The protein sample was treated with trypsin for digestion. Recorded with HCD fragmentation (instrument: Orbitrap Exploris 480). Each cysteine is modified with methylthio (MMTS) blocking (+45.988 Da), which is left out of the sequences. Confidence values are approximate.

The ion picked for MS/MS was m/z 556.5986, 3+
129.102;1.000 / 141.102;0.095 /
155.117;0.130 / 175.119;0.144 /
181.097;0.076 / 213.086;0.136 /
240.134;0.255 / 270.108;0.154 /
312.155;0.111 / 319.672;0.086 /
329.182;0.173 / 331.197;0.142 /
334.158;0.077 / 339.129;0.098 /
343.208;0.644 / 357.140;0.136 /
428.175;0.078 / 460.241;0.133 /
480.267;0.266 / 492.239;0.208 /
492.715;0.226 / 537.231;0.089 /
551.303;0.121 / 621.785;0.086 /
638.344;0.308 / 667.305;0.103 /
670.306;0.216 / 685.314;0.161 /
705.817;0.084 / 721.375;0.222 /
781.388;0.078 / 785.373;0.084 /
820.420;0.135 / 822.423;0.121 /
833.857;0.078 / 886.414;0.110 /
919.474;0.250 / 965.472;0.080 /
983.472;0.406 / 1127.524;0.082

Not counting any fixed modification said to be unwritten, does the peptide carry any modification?
Yes, list oxidation on M10.

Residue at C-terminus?
Arginine, R.

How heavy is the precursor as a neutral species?
The calculation (m/z − 1.00728) × 3 returns 1666.774 Da.

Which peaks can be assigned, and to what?
y1: 175.12
y3: 343.21
y4: 480.27
y5: 551.30
y6^2+: 319.67
y7: 785.37
y8: 886.41
y9: 983.47
y9^2+: 492.24
y11: 1127.52
y12^2+: 621.79
y13^2+: 670.31
y14^2+: 705.82
b3: 329.18
b7: 685.31
y7-64: 721.38
y8-64: 822.42
y9-64: 919.47
y9-64^2+: 460.24
b2-18: 240.13
b3-17: 312.16
b7-18: 667.31
b7-18^2+: 334.16
int(PD): 213.09
int(PDG): 270.11
int(PDGS): 357.14

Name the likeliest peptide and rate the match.
KEAPDGSPTM[+15.9949]SAHPAR 0.99

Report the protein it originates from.
Nucleolar protein 10 (MARPO_0081s0079, A0A2R6WKJ1), residues 19 to 34.

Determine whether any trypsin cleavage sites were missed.
1, located after K1.

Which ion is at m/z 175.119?
The annotation at m/z 175.119 is y1, which stands for the last residue (R), charge 1+.

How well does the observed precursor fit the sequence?
The theoretical value, m/z 556.5984, yields a relative error of +0.4 ppm.